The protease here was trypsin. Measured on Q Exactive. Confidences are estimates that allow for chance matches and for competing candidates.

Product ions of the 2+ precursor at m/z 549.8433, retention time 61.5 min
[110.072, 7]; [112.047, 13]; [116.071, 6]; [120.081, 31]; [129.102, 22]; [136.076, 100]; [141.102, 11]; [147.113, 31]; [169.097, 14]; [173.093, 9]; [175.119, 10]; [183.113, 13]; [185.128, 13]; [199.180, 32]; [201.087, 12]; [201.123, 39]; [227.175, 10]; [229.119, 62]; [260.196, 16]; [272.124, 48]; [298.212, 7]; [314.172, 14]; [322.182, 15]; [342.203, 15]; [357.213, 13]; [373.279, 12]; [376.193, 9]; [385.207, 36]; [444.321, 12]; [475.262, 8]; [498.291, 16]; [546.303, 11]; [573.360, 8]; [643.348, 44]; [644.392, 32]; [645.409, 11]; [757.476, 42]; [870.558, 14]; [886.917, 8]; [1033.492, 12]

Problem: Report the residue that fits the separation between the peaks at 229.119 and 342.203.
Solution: Spacing 113.084 -> leucine or isoleucine (L/I), residue mass 113.084.

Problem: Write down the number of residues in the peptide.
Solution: A total of 10 residues.

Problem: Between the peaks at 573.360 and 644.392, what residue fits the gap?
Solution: Spacing 71.032 -> alanine (A), residue mass 71.037.

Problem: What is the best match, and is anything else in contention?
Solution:
#1 IDIIAEALLK [very high]

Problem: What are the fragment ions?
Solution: 147.113 = y_1 | 260.196 = y_2 | 373.279 = y_3 | 444.321 = y_4 | 573.360 = y_5 | 644.392 = y_6 | 757.476 = y_7 | 870.558 = y_8 | 229.119 = b_2 | 342.203 = b_3 | 129.102 = y_1-18 | 201.123 = a_2 | 272.124 = internal AEA | 298.212 = internal IIA | 314.172 = internal IAE | 385.207 = internal IAEA

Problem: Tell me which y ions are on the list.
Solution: y1, y2, y3, y4, y5, y6, y7 and y8.

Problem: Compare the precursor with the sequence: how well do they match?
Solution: Expected m/z 549.8421; deviation +2.2 ppm.

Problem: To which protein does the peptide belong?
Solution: OmpA protein (TPE_2506, S6A1Y0, Treponema pedis), residues 338 to 347.

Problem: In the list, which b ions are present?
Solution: b2 and b3.